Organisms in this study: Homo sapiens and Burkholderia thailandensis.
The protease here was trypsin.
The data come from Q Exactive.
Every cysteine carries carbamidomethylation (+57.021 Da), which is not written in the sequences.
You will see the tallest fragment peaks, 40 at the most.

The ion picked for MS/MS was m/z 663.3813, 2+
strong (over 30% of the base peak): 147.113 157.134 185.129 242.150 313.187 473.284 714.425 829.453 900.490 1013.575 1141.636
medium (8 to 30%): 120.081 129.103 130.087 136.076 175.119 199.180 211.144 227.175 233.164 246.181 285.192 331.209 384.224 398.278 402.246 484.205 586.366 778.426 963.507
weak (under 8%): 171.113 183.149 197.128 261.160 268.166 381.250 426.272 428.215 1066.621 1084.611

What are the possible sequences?
#1 AIGALADQIAAGVR | 0.99

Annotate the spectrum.
- 900.490: y9
- 242.150: b3
- 157.134: a2
- 313.187: b4
- 829.453: y8
- 1141.636: y12
- 1013.575: y10
- 473.284: y5
- 185.129: b2
- 714.425: y7
- 285.192: a4
- 175.119: y1
- 586.366: y6
- 402.246: y4
- 331.209: y3
- 384.224: internal QIAA
- 398.278: a5
- 1084.611: y11
- 426.272: b5
- 428.215: internal LADQ
- 171.113: internal IG

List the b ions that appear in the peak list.
b2, b3, b4 and b5.

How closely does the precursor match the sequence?
The error is +1.3 ppm relative to the theoretical m/z of 663.3804.

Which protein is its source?
ABC-type transport auxiliary lipoprotein component domain-containing protein (C7S16_2073, A0AAW9CWX9, Burkholderia thailandensis), residues 189 to 202.

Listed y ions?
y1, y3, y4, y5, y6, y7, y8, y9, y10, y11 and y12.